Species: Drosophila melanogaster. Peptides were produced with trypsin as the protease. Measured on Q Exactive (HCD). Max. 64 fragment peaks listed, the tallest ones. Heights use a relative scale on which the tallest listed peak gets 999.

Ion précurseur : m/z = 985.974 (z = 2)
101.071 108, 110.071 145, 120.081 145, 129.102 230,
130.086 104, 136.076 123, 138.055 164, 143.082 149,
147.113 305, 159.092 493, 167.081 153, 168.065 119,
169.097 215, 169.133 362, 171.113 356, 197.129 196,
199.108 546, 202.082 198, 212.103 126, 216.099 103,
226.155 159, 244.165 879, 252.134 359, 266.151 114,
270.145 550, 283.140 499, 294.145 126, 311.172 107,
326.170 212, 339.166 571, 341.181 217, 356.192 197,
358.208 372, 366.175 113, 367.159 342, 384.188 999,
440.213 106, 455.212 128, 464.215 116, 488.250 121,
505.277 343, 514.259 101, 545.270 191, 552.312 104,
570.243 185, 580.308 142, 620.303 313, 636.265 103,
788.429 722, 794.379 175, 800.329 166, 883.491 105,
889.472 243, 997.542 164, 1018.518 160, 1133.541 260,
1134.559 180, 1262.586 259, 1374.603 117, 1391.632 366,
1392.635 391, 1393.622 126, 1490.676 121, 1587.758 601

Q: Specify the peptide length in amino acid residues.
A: Residues: 18.

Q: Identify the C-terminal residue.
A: K, that is, lysine.

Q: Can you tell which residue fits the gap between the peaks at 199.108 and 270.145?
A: They sit 71.037 apart, and that matches alanine (A) (residue mass 71.037).

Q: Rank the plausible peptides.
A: TPANPVEEDETPSVFNPK [99%]

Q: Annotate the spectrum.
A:
147.113 y1
244.165 y2
358.208 y3
505.277 y4
788.429 y7
889.472 y8
1018.518 y9
1133.541 y10
1262.586 y11
1391.632 y12
1587.758 y14
794.379 y14(2+)
199.108 b2
270.145 b3
384.188 b4
580.308 b6
129.102 y1-H2O
130.086 y1-NH3
226.155 y2-H2O
341.181 y3-NH3
488.250 y4-NH3
1374.603 y12-NH3
252.134 b3-H2O
366.175 b4-H2O
367.159 b4-NH3
464.215 b5-NH3
171.113 a2
356.192 a4
552.312 a6
169.097 internal-PA
169.133 internal-PV-CO
197.129 internal-PV
212.103 internal-NP
283.140 internal-PAN
311.172 internal-NPV
326.170 internal-PVE
440.213 internal-NPVE
455.212 internal-PVEE
545.270 internal-PSVFN
570.243 internal-PVEED
120.081 imm F
1392.635 y12 13C

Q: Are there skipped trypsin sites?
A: There are none.

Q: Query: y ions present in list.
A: y1, y2, y3, y4, y7, y8, y9, y10, y11, y12 and y14.